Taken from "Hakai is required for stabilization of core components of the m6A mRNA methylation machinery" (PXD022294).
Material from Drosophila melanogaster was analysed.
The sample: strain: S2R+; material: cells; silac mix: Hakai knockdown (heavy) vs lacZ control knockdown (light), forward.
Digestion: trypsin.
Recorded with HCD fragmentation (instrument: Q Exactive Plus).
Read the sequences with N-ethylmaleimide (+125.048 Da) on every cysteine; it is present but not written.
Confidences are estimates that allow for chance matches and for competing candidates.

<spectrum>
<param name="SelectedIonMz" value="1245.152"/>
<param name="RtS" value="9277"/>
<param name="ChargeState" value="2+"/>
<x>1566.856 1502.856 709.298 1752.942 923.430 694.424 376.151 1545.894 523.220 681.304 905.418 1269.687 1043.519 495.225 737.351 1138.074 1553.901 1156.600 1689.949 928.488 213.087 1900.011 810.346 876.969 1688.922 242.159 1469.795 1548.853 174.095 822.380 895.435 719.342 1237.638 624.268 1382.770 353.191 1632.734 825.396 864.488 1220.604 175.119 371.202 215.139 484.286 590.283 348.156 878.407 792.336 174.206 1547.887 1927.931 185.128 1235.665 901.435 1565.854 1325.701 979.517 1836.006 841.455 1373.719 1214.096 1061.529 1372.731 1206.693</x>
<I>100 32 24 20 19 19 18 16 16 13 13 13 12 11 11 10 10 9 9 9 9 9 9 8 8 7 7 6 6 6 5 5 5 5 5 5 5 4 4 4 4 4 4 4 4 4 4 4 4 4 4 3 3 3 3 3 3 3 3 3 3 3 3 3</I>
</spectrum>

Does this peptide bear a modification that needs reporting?
Yes, modified as follows: oxidation on M15 and a heavy SILAC label on K21.

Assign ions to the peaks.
{"242.159": "y2+", "371.202": "y3+", "484.286": "y4+", "694.424": "y6+", "841.455": "y7+", "928.488": "y8+", "1043.519": "y9+", "1156.600": "y10+", "1269.687": "y11+", "1382.770": "y12+", "1469.795": "y13+", "1566.856": "y14+", "1752.942": "y15+", "876.969": "y15++", "1900.011": "y16+", "1138.074": "y19++", "215.139": "b2+", "590.283": "b5+", "737.351": "b6+", "923.430": "b7+", "1220.604": "b10+", "353.191": "y3-H2O+", "864.488": "y8-CH4SO+", "979.517": "y9-CH4SO+", "1502.856": "y14-CH4SO+", "1548.853": "y14-H2O+", "1836.006": "y16-CH4SO+", "719.342": "b6-H2O+", "905.418": "b7-H2O+", "895.435": "a7+", "213.087": "int(PD)", "376.151": "int(PDY)", "523.220": "int(PDYF)", "709.298": "int(PDYFW)"}

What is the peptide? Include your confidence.
ITPDYFWPSLLIDSM[+15.9949]PLLESK[+8.0142] (prob. 0.99)

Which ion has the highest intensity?
m/z 1566.856 is identified as y14+, representing the last 14 residues (PSLLIDSMPLLESK), charge 1+.

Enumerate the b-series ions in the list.
b2, b5, b6, b7 and b10.